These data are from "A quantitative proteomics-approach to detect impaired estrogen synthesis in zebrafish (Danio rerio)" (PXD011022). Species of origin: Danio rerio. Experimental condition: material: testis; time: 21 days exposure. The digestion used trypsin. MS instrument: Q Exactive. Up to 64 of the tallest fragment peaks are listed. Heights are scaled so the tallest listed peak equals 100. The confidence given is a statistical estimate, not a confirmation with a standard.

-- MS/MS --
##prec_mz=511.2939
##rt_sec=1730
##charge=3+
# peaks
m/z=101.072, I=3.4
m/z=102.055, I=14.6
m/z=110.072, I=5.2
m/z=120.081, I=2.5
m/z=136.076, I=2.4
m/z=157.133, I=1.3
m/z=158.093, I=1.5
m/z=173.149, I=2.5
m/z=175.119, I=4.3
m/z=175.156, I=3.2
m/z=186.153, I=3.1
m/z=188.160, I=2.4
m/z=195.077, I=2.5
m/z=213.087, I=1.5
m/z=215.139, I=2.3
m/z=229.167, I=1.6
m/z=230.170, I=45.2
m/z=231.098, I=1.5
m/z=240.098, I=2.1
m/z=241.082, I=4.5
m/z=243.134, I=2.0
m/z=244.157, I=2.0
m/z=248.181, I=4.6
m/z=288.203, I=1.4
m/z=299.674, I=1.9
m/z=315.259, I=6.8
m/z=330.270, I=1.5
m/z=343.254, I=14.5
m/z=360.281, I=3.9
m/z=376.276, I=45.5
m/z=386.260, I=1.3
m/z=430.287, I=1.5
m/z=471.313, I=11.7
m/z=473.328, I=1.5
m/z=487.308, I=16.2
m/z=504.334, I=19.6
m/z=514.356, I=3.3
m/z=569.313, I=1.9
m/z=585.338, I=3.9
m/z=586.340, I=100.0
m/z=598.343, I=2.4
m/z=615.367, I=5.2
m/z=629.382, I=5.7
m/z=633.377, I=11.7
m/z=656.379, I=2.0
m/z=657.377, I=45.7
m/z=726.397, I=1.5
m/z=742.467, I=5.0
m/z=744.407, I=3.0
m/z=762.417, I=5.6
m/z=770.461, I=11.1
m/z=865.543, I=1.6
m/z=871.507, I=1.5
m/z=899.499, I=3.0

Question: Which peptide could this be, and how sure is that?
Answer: (tmt)-LQDALEEQK(tmt)
Match probability: 0.99

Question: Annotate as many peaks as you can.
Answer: 586.340 [b(3)+] | 657.377 [b(4)+] | 376.276 [y(1)+] | 230.170 [tag ion] | 504.334 [y(2)+] | 487.308 [y(2)-NH3+] | 102.055 [Imm-E] | 343.254 [b(1)+] | 633.377 [y(3)+] | 471.313 [b(2)+] | 770.461 [b(5)+] | 315.259 [a(1)+] | 629.382 [a(4)+] | 762.417 [y(4)+] | 615.367 [y(3)-H2O+] | 742.467 [a(5)+] | 101.072 [Imm-Q] | 899.499 [b(6)+] | 744.407 [y(4)-H2O+] | 215.139 [int(LE-CO)] | 244.157 [y(2)-NH3++] | 243.134 [int(LE)] | 569.313 [b(3)-NH3+] | 871.507 [a(6)+]

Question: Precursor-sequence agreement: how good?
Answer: Theoretical m/z = 511.2959, thus error = -3.9 ppm.

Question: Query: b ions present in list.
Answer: b1, b2, b3, b4, b5 and b6.

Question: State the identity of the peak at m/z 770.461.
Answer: m/z 770.461 represents b(5)+, namely the first 5 residues (LQDAL), charge 1+.

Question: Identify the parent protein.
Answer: Keratin, type I cytoskeletal 18 (krt18, Q7ZTS4), residues 395 to 403; number of other genes with the same peptide: 1.